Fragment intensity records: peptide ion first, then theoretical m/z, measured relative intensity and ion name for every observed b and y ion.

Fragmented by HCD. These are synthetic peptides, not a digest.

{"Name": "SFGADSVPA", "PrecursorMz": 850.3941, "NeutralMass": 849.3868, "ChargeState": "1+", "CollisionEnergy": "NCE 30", "mz": [187.108, 235.108, 292.129, 363.166, 478.193, 565.225, 664.294], "relInt": [100, 57, 69, 33, 89, 40, 19], "annotation": ["y2+", "b2+", "b3+", "b4+", "b5+", "b6+", "b7+"]}

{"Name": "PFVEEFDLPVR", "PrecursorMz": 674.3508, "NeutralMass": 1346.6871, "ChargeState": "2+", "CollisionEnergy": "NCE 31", "mz": [175.119, 245.128, 344.197, 371.240, 473.239, 484.324, 599.351, 602.282, 746.420, 749.350, 864.377, 875.462, 977.461, 1004.505, 1103.573, 1250.642], "relInt": [9, 100, 27, 21, 13, 45, 14, 9, 28, 2, 7, 35, 2, 66, 73, 27], "annotation": ["y1+", "b2+", "b3+", "y3+", "b4+", "y4+", "y5+", "b5+", "y6+", "b6+", "b7+", "y7+", "b8+", "y8+", "y9+", "y10+"]}

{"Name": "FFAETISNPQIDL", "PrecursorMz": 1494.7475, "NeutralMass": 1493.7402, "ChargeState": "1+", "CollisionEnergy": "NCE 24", "mz": [495.224, 585.324, 596.271, 699.367, 709.356, 786.399, 796.388, 899.483, 910.430, 1000.531, 1007.483, 1129.573, 1135.542, 1200.611, 1248.626, 1363.653], "relInt": [3, 100, 5, 25, 15, 21, 6, 6, 39, 6, 5, 3, 15, 4, 40, 15], "annotation": ["b4+", "y5+", "b5+", "y6+", "b6+", "y7+", "b7+", "y8+", "b8+", "y9+", "b9+", "y10+", "b10+", "y11+", "b11+", "b12+"]}

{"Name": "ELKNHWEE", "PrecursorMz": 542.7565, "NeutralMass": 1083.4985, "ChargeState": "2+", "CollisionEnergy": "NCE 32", "mz": [148.060, 243.134, 277.103, 404.709, 421.693, 463.182, 469.230, 478.235, 485.272, 600.241, 622.331, 714.284, 808.410, 842.379, 937.453, 955.463], "relInt": [70, 12, 30, 40, 37, 28, 51, 49, 12, 30, 72, 37, 44, 100, 12, 12], "annotation": ["y1+", "b2+", "y2+", "b6++", "y6++", "y3+", "b7++", "y7++", "b4+", "y4+", "b5+", "y5+", "b6+", "y6+", "b7+", "y7+"]}

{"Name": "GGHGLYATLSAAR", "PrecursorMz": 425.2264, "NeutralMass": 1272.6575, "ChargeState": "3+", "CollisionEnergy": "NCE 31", "mz": [175.119, 202.616, 246.156, 252.109, 309.131, 317.193, 379.185, 404.225, 422.215, 517.309, 585.278, 618.357, 656.315, 689.394, 757.363], "relInt": [18, 2, 7, 5, 7, 18, 2, 100, 12, 29, 11, 12, 13, 2, 8], "annotation": ["y1+", "y4++", "y2+", "b3+", "b4+", "y3+", "b8++", "y4+", "b5+", "y5+", "b6+", "y6+", "b7+", "y7+", "b8+"]}

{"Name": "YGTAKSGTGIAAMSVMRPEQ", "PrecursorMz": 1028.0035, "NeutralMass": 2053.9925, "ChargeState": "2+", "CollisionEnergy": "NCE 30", "mz": [147.076, 221.092, 322.140, 373.172, 393.177, 521.272, 529.273, 608.304, 660.313, 665.325, 759.382, 766.373, 823.394, 831.919, 841.921, 846.414, 867.437, 890.448, 936.479, 946.472, 954.969, 977.454, 1007.516, 1048.491, 1078.553, 1119.529, 1209.593, 1232.613, 1289.634, 1390.682, 1447.703, 1534.735, 1662.830], "relInt": [5, 18, 55, 32, 32, 27, 18, 45, 23, 14, 14, 18, 18, 41, 14, 36, 18, 5, 23, 14, 18, 36, 14, 50, 9, 86, 5, 18, 50, 23, 59, 100, 9], "annotation": ["y1+", "b2+", "b3+", "y3+", "b4+", "b5+", "y4+", "b6+", "y5+", "b7+", "y6+", "b8+", "b9+", "y16++", "b17++", "y7+", "y17++", "b18++", "b10+", "y19++", "b19++", "y8+", "b11+", "y9+", "b12+", "y10+", "b13+", "y11+", "y12+", "y13+", "y14+", "y15+", "y16+"]}

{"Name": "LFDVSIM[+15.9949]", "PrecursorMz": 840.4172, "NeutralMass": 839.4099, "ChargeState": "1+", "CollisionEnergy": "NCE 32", "mz": [166.053, 261.160, 279.137, 366.169, 376.187, 465.238, 475.255, 562.287, 675.371], "relInt": [83, 22, 41, 20, 100, 5, 6, 10, 1], "annotation": ["y1+", "b2+", "y2+", "y3+", "b3+", "y4+", "b4+", "b5+", "b6+"]}

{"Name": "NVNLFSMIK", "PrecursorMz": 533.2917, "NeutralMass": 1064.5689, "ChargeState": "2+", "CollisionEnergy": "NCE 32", "mz": [147.113, 214.119, 260.197, 328.162, 391.237, 441.246, 478.269, 625.338, 738.422, 852.465, 951.533], "relInt": [13, 31, 11, 9, 7, 3, 18, 25, 21, 100, 3], "annotation": ["y1+", "b2+", "y2+", "b3+", "y3+", "b4+", "y4+", "y5+", "y6+", "y7+", "y8+"]}

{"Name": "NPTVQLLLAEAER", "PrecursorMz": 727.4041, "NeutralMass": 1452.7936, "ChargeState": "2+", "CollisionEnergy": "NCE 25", "mz": [175.119, 212.103, 304.162, 313.151, 375.199, 412.219, 504.241, 521.798, 540.278, 575.278, 621.856, 653.362, 670.383, 688.362, 766.446, 801.446, 879.530, 914.531, 950.567, 1042.589, 1141.658, 1242.705], "relInt": [6, 21, 2, 10, 10, 14, 15, 2, 12, 37, 2, 18, 43, 42, 14, 48, 9, 45, 2, 100, 37, 15], "annotation": ["y1+", "b2+", "y2+", "b3+", "y3+", "b4+", "y4+", "y9++", "b5+", "y5+", "y11++", "b6+", "y12++", "y6+", "b7+", "y7+", "b8+", "y8+", "b9+", "y9+", "y10+", "y11+"]}